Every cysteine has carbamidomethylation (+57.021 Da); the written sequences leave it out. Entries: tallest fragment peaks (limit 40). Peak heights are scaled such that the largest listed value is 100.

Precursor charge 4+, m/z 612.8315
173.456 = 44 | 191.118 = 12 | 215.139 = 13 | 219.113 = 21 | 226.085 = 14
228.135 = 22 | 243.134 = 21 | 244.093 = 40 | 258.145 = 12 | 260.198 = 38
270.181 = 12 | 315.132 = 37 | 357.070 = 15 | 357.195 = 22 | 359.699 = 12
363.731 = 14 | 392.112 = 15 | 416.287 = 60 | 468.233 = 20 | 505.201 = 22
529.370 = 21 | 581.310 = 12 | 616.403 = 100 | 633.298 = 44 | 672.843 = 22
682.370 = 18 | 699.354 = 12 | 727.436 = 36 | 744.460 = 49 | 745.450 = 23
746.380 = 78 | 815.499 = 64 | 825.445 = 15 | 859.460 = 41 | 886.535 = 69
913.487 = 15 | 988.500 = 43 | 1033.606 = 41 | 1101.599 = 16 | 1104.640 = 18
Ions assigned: 260.198 -> y2 | 416.287 -> y4 | 529.370 -> y5 | 616.403 -> y6 | 744.460 -> y7 | 815.499 -> y8 | 886.535 -> y9 | 1033.606 -> y10 | 1104.640 -> y11 | 633.298 -> b5 | 746.380 -> b6 | 859.460 -> b7 | 988.500 -> b8 | 1101.599 -> b9 | 672.843 -> b11 2+ | 727.436 -> y7-NH3 | 363.731 -> y7-H2O 2+ | 699.354 -> b12-H2O 2+ | 191.118 -> int AF-CO | 215.139 -> int EL-CO | 219.113 -> int AF | 226.085 -> int NE-H2O | 228.135 -> int LN | 243.134 -> int EL | 244.093 -> int NE | 258.145 -> int SLG | 270.181 -> int LGV | 315.132 -> int NEA | 392.112 -> int DM[Oxidation]E
Peptide candidates:
* LKDM[Oxidation]ELIELNEAFAAQSLGVIK, confident
Modifications: oxidation on M4; Chemical formula: C109H182N26O35S; Calculated mass: 2447.2982 Da; Precursor error: -0.5 ppm; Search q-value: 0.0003; Protein: Acetyl-CoA C-acetyltransferase (atoB, D5RE94); Species: Fusobacterium nucleatum; Measured neutral mass: 2447.297 Da

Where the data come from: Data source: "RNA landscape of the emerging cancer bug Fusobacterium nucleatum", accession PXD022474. The origin of the sample is Fusobacterium nucleatum subsp. nucleatum ATCC 23726. Sample conditions: strain: ATCC 23726. Proteolysis: trypsin. For these measurements the instrument was Orbitrap Fusion and fragmentation was done by HCD.